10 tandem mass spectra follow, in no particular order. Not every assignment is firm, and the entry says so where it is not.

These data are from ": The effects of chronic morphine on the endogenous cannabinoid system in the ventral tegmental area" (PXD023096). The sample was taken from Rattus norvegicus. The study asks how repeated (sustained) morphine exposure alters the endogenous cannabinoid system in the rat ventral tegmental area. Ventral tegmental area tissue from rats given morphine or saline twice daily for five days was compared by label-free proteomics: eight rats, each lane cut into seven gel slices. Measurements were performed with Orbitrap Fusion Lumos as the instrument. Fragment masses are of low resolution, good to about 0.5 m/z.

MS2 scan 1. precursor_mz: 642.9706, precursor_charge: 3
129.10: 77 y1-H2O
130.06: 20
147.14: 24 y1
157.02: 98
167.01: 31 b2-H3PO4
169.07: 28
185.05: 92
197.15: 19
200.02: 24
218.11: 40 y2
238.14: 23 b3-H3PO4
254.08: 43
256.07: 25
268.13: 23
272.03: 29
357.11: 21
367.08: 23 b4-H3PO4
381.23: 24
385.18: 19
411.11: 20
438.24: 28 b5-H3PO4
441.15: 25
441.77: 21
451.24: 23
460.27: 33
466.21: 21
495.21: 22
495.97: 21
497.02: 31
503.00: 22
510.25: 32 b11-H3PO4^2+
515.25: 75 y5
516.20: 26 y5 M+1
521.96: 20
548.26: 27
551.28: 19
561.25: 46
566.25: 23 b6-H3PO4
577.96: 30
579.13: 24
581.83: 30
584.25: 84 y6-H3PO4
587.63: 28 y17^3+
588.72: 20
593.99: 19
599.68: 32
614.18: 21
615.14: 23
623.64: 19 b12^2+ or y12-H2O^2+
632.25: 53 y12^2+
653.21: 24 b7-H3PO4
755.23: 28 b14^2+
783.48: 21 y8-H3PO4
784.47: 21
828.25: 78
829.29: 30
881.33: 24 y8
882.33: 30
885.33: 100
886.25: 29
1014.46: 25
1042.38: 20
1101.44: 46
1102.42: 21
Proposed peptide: S(+79.97)PAEAKSPVVAKS(+79.97)PAEAK
Confidence in the match: tentative, 60%
Other possibilities: SPAEAKS(+79.97)PVVAKS(+79.97)PAEAK (doubtful, 35%)
Too few site-determining ions to place the modification firmly.
Source protein: Neurofilament heavy polypeptide (Nefh, P16884)

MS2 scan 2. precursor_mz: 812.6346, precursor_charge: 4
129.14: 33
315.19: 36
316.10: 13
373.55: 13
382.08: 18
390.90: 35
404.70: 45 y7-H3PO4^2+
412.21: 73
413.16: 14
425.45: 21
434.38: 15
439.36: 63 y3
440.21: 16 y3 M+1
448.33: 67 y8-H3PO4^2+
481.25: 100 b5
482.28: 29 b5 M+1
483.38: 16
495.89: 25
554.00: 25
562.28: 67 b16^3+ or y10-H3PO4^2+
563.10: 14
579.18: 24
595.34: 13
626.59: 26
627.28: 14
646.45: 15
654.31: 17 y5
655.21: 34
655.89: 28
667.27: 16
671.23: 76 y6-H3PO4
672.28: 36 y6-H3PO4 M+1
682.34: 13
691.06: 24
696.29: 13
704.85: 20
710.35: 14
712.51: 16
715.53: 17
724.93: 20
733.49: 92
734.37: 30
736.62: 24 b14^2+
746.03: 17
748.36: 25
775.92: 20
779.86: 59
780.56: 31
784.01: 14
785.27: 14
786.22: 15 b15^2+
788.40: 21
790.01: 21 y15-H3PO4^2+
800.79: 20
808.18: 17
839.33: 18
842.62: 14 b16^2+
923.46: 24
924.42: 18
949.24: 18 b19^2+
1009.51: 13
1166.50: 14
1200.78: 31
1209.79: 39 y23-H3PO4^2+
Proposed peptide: KAPSPIHETATNSHVLGVGEDLSHDNTS(+79.97)PR via the M+1 peak
Confidence in the match: leaning, 80%
Other possibilities: KAPSPIHETATNSHVLGVGEDLSHDNT(+79.97)SPR via the M+1 peak (doubtful, 15%)
Too few site-determining ions to place the modification firmly.

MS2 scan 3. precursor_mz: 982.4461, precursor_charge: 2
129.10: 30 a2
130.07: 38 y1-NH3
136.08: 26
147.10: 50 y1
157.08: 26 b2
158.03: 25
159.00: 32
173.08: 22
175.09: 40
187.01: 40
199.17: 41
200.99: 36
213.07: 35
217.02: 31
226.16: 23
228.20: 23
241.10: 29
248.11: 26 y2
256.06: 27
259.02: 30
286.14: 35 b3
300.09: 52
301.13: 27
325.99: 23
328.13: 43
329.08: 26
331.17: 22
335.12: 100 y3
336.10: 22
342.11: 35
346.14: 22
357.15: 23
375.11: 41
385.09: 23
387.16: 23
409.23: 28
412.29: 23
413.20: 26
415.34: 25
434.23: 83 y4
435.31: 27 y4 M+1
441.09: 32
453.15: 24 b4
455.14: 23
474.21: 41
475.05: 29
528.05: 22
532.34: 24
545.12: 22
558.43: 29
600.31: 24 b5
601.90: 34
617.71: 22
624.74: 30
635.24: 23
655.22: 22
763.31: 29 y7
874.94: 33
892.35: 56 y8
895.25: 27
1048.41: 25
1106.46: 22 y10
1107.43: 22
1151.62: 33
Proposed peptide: VGES(+79.97)FEETLEETVVSTK
Confidence in the match: fairly confident, 95%
Theoretical neutral mass: 1962.8711 Da; Error: +3.3 ppm; Source protein: Alpha-internexin (Ina, P23565); Residues whose order the peaks leave open: V1-G2, T8-L9, E11-V13

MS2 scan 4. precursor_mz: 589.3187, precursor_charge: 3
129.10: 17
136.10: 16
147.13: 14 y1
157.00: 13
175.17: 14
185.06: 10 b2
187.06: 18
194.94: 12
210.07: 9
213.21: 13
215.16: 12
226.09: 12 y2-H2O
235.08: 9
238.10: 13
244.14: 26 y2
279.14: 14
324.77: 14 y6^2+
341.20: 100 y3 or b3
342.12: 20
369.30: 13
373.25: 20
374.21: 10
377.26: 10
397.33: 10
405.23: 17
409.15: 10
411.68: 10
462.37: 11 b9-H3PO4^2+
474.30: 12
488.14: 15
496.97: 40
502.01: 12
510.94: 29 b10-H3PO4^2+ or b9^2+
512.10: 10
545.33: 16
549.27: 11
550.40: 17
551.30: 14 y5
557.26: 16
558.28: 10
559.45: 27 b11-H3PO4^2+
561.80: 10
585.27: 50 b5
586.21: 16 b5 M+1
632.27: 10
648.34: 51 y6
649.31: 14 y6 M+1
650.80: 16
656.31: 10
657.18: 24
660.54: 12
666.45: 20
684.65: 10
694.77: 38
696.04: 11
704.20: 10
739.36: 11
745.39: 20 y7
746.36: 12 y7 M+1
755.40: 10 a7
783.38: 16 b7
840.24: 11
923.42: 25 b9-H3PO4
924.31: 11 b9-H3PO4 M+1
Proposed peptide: LARPFPTGT(+79.97)PPPLPPK
Confidence in the match: leaning, 75%
Other possibilities: LARPFPT(+79.97)GTPPPLPPK (doubtful, 20%)
Too few site-determining ions to place the modification firmly.
Source protein: SH3-containing GRB2-like protein 3-interacting protein 1 (Sgip1, P0DJJ3)

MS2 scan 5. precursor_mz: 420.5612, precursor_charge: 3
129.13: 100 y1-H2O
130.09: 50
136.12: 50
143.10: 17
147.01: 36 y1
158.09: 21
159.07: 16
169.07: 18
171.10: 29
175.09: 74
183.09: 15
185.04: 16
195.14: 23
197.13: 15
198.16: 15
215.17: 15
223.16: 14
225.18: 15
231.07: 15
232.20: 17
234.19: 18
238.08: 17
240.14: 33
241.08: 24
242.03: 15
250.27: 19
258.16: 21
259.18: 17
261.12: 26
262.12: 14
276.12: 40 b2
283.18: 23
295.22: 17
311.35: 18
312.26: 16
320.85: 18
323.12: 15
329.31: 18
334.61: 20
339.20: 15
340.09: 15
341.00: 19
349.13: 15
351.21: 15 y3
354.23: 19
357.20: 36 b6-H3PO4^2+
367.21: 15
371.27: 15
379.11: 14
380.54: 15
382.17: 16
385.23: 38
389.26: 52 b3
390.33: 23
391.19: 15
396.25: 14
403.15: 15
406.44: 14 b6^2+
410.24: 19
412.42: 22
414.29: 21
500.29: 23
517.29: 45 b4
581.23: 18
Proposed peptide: QFIKIT(+79.97)PFGK via the M+1 peak
Confidence in the match: tentative, 60%
Other possibilities: EVQEEQKKNK (doubtful, 15%)

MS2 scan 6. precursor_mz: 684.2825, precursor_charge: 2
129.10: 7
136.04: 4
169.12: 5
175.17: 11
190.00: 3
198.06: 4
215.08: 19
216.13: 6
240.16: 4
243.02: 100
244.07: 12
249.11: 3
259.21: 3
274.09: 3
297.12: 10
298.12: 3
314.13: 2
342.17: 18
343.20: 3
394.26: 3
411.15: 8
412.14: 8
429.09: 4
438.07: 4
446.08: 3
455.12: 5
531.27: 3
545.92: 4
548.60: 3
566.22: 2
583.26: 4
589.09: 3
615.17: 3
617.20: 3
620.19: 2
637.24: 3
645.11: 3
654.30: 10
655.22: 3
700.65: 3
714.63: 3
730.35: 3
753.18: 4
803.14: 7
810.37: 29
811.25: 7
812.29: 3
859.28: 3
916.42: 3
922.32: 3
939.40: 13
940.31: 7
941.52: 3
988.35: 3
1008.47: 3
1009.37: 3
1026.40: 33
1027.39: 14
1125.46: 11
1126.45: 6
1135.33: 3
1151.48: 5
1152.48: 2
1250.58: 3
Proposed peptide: no confident match

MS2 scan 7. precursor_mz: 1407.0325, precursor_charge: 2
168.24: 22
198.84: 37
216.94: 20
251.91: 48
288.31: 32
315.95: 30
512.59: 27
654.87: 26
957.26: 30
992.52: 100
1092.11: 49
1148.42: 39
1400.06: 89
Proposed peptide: no reliable match

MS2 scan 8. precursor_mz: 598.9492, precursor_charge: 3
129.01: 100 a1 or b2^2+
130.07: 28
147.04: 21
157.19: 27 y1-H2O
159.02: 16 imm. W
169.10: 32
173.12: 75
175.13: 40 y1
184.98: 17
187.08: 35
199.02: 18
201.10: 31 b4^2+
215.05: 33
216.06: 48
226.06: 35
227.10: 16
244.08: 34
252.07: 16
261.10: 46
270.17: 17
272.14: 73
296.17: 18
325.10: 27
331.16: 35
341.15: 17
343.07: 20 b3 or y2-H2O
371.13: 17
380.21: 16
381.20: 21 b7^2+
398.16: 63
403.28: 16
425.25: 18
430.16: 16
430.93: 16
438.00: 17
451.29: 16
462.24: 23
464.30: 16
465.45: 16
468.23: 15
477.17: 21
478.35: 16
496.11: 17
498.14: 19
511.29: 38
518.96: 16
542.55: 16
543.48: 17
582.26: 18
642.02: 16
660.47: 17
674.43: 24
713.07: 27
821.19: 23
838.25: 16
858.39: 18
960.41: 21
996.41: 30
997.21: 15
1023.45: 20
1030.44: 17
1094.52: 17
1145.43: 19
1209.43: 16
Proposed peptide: RVSGS(+79.97)PPNEASRGGWR via the M+2 peak
Confidence in the match: tentative, 40%
Other possibilities: RVSGSPPNEAS(+79.97)RGGWR via the M+2 peak (doubtful, 15%); RVS(+79.97)GSPPNEASRGGWR via the M+2 peak (doubtful, 10%); ENQIPEEAGS(+79.97)SGLGKAK (doubtful, 5%)

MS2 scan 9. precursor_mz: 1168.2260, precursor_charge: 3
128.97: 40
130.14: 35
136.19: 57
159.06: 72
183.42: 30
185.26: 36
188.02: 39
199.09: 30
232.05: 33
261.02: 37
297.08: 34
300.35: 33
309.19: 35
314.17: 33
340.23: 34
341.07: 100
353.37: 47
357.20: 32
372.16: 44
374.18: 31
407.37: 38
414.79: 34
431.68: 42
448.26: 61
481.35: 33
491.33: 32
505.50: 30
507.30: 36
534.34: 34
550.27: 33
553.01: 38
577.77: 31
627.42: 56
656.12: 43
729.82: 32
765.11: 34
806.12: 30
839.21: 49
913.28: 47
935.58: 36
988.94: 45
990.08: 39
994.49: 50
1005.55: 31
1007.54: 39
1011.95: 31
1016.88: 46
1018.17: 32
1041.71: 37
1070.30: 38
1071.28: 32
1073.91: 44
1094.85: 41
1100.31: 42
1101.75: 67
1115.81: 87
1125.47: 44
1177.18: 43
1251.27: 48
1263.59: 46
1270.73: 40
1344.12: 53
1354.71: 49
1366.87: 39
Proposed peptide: unknown

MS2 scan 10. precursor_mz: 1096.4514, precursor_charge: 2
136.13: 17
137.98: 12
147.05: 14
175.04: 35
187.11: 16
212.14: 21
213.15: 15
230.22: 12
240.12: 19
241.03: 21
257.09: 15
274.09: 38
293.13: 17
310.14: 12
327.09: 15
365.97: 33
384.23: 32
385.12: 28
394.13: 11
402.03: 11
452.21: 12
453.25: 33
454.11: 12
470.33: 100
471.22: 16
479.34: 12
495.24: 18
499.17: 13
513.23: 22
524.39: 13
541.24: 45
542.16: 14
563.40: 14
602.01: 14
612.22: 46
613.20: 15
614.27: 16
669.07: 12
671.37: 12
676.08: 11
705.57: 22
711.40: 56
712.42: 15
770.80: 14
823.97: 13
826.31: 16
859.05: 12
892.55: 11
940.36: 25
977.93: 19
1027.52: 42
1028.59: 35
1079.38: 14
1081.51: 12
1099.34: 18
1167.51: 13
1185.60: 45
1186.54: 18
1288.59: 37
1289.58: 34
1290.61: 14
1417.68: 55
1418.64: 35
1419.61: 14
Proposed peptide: no reliable match